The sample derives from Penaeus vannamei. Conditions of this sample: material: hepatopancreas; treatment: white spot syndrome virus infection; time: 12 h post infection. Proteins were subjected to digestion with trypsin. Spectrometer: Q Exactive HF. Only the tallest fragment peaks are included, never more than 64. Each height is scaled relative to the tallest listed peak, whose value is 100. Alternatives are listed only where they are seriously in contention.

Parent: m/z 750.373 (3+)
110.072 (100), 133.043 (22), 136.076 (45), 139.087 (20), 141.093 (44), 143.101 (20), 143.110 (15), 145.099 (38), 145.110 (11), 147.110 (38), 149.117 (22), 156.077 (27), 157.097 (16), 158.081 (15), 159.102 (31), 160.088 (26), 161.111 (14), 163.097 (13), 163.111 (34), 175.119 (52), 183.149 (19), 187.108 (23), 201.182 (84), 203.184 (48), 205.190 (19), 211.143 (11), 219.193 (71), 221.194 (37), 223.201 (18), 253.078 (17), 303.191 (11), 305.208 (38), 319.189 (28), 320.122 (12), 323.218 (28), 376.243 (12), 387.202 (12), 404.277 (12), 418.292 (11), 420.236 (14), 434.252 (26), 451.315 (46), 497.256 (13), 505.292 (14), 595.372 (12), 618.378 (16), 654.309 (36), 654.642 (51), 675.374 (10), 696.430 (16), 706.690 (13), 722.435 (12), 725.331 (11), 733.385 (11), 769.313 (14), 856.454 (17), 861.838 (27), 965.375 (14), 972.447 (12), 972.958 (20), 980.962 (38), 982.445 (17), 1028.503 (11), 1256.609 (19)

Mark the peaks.
451.315	y1 +K(itraq8)
595.372	y3 +SG
696.430	y4 +T
856.454	y5 +C(cam)
497.256	y6++ +H
434.252	b1 +(itraq8)-E
505.292	b2 +A
618.378	b3 +I
1028.503	b6 +SYC(cam)
1256.609	b8 +VE
110.072	immonium H
133.043	immonium C(cam)
136.076	immonium Y

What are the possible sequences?
(itraq8)-EAISYC(cam)VEHC(cam)TSGK(itraq8) 99%

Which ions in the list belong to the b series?
b1, b2, b3, b6 and b8.

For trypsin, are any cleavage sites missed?
None were missed.

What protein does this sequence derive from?
Pyruvate dehydrogenase E1 component subunit alpha (C7M84_005496, A0A3R7SUP0), residues 267 to 280.